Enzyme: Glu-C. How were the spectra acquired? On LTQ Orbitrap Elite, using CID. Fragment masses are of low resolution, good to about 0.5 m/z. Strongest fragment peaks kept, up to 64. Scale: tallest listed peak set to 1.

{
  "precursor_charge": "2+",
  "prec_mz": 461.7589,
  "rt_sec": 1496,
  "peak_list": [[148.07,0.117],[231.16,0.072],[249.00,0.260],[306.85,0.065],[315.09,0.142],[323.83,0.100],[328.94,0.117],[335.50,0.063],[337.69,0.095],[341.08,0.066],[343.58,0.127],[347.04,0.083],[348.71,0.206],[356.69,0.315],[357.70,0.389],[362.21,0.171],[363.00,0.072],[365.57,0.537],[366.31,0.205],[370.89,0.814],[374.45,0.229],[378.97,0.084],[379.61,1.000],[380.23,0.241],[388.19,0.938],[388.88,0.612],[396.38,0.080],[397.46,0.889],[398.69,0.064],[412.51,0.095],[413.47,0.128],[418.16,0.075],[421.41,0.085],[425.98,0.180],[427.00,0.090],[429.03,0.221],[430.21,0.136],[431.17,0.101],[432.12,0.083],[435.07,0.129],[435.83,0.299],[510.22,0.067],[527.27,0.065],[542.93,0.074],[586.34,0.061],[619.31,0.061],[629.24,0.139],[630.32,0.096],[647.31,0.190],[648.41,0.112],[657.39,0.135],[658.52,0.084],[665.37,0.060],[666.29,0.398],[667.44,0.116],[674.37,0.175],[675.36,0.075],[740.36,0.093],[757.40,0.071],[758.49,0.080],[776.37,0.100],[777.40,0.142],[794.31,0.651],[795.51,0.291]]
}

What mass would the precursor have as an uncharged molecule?
921.503 Da, obtained as 2 × (m/z − 1.00728).

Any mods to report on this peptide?
No modifications to list.

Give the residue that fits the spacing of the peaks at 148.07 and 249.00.
Spacing 100.93 -> threonine (T), residue mass 101.05.

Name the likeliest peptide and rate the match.
KKRNFTE 0.99

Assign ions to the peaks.
148.07 y1, 231.16 y2-H2O, 249.00 y2, 388.19 b6++, 397.46 y6++, 527.27 b4, 657.39 b5-NH3, 666.29 y5, 667.44 y5 iso1, 674.37 b5, 675.36 b5 iso1, 757.40 b6-H2O, 758.49 b6-NH3, 776.37 y6-H2O, 794.31 y6, 795.51 y6 iso1

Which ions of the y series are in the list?
y1, y2, y5 and y6.